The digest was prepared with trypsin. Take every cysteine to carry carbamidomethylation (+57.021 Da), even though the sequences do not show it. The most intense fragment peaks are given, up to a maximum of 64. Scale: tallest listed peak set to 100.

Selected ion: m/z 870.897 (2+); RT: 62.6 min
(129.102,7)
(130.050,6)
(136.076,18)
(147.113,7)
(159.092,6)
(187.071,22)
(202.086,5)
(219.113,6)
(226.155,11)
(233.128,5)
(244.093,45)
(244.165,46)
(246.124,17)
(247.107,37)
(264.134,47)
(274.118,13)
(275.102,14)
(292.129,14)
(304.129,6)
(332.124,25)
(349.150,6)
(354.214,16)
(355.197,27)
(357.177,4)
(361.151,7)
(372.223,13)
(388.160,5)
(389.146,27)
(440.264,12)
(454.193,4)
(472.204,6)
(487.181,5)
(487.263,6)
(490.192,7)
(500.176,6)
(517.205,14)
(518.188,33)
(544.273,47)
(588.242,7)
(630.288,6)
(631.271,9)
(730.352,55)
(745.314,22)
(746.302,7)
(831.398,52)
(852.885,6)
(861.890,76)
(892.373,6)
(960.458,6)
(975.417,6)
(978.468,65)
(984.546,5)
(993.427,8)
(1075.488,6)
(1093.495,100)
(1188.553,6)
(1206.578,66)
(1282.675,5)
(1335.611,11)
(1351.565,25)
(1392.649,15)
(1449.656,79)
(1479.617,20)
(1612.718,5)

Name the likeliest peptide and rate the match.
QYGGELDFTWGDQPK, probability 99%

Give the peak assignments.
- y1, 147.113
- y2, 244.165
- y3, 372.223
- y5, 544.273
- y6, 730.352
- y7, 831.398
- y8, 978.468
- y9, 1093.495
- y10, 1206.578
- y11, 1335.611
- y12, 1392.649
- y13, 1449.656
- y14, 1612.718
- b2, 292.129
- b3, 349.150
- y1-H2O, 129.102
- y2-H2O, 226.155
- y3-H2O, 354.214
- y3-NH3, 355.197
- y8-H2O, 960.458
- y9-H2O, 1075.488
- b2-H2O, 274.118
- b2-NH3, 275.102
- b3-NH3, 332.124
- b4-H2O, 388.160
- b4-NH3, 389.146
- b5-H2O, 517.205
- b5-NH3, 518.188
- b6-H2O, 630.288
- b6-NH3, 631.271
- b7-H2O, 745.314
- b7-NH3, 746.302
- b9-H2O, 993.427
- b12-H2O, 1351.565
- b13-H2O, 1479.617
- a2, 264.134
- p-H2O++, 861.890
- internal GE, 187.071
- internal DQ, 244.093
- internal GGEL, 357.177
- Imm-Y, 136.076
- Imm-W, 159.092

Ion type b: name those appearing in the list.
b2 and b3.

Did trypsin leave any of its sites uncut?
None present.